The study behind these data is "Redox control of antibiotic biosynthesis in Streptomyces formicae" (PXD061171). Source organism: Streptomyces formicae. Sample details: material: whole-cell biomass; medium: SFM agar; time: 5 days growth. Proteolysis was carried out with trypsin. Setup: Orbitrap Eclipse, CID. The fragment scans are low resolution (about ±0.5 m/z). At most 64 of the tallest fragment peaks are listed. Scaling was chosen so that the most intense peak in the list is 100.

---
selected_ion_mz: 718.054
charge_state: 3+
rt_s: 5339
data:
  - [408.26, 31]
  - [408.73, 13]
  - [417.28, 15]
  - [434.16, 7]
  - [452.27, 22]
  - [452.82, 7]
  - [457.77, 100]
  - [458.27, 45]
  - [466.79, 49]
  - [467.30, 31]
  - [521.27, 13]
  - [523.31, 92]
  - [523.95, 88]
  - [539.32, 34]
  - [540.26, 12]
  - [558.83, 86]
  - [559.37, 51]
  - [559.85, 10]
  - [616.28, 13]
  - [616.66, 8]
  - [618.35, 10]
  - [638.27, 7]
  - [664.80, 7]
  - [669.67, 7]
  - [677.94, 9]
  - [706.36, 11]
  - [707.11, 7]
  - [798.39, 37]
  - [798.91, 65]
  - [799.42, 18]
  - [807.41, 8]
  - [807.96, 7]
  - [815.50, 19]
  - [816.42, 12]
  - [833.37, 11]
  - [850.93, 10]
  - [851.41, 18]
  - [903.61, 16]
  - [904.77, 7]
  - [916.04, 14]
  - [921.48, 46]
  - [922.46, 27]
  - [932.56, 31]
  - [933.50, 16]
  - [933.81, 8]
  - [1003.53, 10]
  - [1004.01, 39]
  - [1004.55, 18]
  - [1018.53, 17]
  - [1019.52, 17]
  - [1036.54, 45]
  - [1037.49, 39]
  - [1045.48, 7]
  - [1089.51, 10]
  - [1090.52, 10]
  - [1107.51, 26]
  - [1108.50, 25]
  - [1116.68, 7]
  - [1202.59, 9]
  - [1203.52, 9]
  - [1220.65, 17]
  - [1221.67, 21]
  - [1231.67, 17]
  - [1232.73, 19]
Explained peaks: 452.27 (y4), 539.32 (y5), 638.27 (y6), 921.48 (y9), 1036.54 (y10), 1107.51 (y11), 1220.65 (y12), 618.35 (b3), 833.37 (b5), 932.56 (b6), 1116.68 (b8), 1231.67 (b9), 616.28 (b9(2+)), 664.80 (b10(2+)), 850.93 (b14(2+)), 1004.01 (b17(2+)), 434.16 (y4-H2O), 521.27 (y5-H2O), 1018.53 (y10-H2O), 1089.51 (y11-H2O), 1090.52 (y11-NH3), 1202.59 (y12-H2O), 815.50 (b5-H2O), 798.39 (b13-H2O(2+)), 540.26 (y5 iso1), 816.42 (b5-H2O iso1), 922.46 (y9 iso1), 933.50 (b6 iso1)
Sequences that fit:
- [+304.2071]-AIEQSVIADPVSVSFGTQ (very high)
Modifications: a TMTpro tag on the N-terminus
Calculated monoisotopic mass: 2151.1384 Da
Explained intensity: 35%
Bonds covered: 11 of 17
From protein: Peptidase S8/S53 domain-containing protein (KY5_3092, A0A291Q8I4)
Protein positions: 505-522
Species: Streptomyces formicae
Neutral mass: 2151.140 Da
Termini: one end was not made by the enzyme
Order not fixed by the main ion series: A1-E3, Q4-S5, V11-S12, F15-T17